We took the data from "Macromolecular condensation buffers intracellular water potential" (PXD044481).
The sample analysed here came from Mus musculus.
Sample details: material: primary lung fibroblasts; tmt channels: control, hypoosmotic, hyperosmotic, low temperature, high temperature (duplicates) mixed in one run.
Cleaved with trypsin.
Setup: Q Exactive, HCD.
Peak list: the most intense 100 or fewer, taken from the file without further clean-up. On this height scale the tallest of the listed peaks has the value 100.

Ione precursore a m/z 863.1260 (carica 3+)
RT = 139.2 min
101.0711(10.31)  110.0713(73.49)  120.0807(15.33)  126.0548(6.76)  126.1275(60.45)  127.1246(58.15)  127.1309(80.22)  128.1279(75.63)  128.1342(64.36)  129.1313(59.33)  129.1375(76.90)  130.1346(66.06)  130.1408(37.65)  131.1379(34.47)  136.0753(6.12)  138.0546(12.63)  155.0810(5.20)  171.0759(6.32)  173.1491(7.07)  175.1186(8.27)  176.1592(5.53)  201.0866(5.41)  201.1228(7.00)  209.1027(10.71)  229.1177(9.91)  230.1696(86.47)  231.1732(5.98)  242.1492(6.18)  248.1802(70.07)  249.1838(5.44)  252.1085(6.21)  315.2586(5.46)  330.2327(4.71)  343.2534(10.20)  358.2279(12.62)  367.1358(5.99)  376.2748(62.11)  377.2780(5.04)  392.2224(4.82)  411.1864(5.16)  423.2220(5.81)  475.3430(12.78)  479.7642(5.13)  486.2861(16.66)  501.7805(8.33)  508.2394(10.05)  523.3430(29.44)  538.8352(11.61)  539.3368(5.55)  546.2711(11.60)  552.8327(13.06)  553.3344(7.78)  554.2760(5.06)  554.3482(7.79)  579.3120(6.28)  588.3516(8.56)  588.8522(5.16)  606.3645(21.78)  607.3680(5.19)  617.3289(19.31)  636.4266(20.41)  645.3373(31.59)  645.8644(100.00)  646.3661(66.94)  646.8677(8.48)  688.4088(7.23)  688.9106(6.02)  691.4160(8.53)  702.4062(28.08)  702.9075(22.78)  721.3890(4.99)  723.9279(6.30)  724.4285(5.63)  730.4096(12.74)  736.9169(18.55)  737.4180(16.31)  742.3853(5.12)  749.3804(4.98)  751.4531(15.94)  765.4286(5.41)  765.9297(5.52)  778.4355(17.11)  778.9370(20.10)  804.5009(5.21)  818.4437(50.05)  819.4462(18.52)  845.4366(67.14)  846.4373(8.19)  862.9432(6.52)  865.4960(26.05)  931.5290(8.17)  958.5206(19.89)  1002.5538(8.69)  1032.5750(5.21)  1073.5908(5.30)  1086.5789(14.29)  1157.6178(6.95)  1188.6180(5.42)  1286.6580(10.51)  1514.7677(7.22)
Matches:
1. (tmt)-QQMLDIQAEIDAHNDIFK(tmt) - 99%
Modified residues: a TMT 6/10/11-plex tag on the N-terminus and a TMT 6/10/11-plex tag on K18; Molecular formula: C108[13C]8H185N27[15N]2O35S; Calculated mass: 2586.3518 Da; Matched intensity: 59%; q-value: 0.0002; Organism: Mus musculus; Measured neutral mass: 2586.356 Da
Fragment annotation:
101.0711 imm(Q)
110.0713 imm(H)
120.0807 imm(F)
126.1275 tag reporter
127.1246 tag reporter
127.1309 tag reporter
128.1279 tag reporter
128.1342 tag reporter
129.1313 tag reporter
129.1375 tag reporter
130.1346 tag reporter
130.1408 tag reporter
131.1379 tag reporter
230.1696 intact tag
231.1732 intact tag isotope
330.2327 a(1)
358.2279 b(1)
367.1358 HND internal
376.2748 y(1)
377.2780 y(1) isotope
486.2861 b(2)
501.7805 y(6)^2+
523.3430 y(2)
617.3289 b(3)
636.4266 y(3)
730.4096 b(4)
742.3853 y(11)-18^2+
751.4531 y(4)
845.4366 b(5)
846.4373 b(5) isotope
865.4960 y(5)
958.5206 b(6)
1002.5538 y(6)
1073.5908 y(7)
1086.5789 b(7)
1157.6178 b(8)
1188.6180 y(8)
1286.6580 b(9)
1514.7677 b(11)